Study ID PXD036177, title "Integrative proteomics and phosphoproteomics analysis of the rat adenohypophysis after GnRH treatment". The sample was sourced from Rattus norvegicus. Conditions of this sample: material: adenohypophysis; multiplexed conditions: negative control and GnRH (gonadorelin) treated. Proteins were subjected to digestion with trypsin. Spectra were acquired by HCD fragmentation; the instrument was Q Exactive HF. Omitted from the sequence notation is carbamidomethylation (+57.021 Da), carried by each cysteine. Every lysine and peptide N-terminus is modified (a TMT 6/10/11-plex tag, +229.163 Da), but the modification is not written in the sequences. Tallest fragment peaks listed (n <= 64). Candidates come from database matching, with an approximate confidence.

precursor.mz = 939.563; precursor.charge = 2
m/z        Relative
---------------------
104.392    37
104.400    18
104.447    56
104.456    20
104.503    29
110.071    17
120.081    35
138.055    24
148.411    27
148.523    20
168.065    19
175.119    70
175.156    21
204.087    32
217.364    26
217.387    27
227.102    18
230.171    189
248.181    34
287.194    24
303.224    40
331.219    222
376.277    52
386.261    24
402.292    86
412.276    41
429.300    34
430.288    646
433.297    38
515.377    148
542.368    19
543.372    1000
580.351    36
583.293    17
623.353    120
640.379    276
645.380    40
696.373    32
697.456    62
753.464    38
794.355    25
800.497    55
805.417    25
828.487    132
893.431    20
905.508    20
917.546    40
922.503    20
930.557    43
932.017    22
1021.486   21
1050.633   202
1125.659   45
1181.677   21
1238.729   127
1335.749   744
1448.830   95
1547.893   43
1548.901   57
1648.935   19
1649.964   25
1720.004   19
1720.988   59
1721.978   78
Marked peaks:
175.119: y1
230.171: tag ion
303.224: a1
331.219: b1
402.292: a2
412.276: b2-H2O
430.288: b2
515.377: a3
543.372: b3
583.293: internal PGMPTV
623.353: y6-NH3
640.379: y6
753.464: y7
800.497: a6
828.487: b6
930.557: parent-H2O++
1050.633: y10
1125.659: b9
1181.677: y11
1335.749: y13
1448.830: y14
1547.893: y15
1548.901: y15 M+1
First choice: TVIPGMPTVIPPGLTR - very strong, 99%
Calculated mass: 1877.1011 Da; Bonds covered: 8 of 15; Species: Rattus norvegicus; Observed mass: 1877.111 Da